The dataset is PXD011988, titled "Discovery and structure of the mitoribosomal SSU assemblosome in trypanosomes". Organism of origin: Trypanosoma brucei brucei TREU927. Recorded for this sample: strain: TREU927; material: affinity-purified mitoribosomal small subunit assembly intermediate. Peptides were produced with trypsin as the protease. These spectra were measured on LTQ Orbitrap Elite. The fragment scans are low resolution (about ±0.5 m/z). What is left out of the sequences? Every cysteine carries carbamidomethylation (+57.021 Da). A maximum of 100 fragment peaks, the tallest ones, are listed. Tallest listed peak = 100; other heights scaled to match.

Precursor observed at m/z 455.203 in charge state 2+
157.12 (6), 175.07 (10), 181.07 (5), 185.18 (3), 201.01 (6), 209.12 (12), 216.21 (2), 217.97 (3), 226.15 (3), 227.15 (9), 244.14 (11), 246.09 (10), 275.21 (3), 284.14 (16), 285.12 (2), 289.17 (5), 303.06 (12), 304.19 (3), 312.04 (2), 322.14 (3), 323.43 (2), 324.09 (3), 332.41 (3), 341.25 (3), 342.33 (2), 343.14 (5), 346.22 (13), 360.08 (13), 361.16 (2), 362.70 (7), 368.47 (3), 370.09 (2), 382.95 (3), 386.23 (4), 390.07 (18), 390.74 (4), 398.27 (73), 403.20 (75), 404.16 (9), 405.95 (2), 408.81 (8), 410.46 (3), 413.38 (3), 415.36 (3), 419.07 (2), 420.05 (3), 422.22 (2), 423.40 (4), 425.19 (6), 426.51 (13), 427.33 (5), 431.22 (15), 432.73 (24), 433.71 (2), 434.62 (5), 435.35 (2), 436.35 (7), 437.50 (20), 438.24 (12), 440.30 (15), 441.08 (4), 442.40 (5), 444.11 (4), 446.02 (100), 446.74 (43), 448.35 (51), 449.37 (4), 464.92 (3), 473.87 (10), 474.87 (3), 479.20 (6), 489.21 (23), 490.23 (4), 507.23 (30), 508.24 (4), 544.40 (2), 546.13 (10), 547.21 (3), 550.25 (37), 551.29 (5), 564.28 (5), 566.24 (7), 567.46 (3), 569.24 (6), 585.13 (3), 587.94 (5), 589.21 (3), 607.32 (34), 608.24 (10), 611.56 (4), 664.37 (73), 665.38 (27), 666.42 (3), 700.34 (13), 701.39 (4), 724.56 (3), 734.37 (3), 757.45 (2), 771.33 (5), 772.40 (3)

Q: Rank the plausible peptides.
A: GGMGGFGGNR, probability 99%

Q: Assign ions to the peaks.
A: parent-H2O^2+ (446.02), y4 (403.20), y7 (664.37), y8^2+ (398.27), y5 (550.25), y6 (607.32), b6 (507.23), y7 isotope (665.38), b6-H2O (489.21), y3 (346.22), b5 (360.08), b4 (303.06), y1 (175.07), y6 isotope (608.24), b3 (246.09), b7-H2O (546.13), y4 isotope (404.16), y1-H2O (157.12), y5 isotope (551.29), b7 (564.28), y2 (289.17), y4-NH3 (386.23), b6-H2O isotope (490.23), b6 isotope (508.24), b7-H2O isotope (547.21), b5 isotope (361.16)

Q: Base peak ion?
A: The ion parent-H2O^2+ gives the peak at m/z 446.02; it corresponds to the whole peptide after loss of water.

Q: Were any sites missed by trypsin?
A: Count: 0.